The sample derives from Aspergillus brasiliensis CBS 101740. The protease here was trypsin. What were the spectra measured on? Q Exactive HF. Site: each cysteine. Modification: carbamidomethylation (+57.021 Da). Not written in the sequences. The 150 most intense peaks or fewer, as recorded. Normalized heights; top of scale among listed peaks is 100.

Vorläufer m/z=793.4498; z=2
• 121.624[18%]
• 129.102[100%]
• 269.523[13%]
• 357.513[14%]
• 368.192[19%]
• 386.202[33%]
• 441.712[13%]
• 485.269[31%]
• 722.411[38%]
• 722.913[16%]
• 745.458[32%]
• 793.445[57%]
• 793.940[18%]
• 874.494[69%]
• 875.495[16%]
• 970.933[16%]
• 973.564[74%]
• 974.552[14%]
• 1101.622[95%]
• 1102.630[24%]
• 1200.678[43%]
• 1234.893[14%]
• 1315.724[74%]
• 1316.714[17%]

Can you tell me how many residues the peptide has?
Residues: 15.

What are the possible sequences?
{"AAKDVQVETVTGVLR": 0.99}

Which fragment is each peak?
y7 745.458
y8 874.494
y9 973.564
y10 1101.622
y11 1200.678
y12 1315.724
y13^2+ 722.411
b4 386.202
b5 485.269
b4-18 368.192
prec^2+ 793.445
y13^2+ iso1 722.913
prec^2+ iso1 793.940
y8 iso1 875.495
y10 iso1 1102.630

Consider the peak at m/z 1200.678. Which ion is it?
It is y11 at m/z 1200.678: the last 11 residues (VQVETVTGVLR), charge 1+.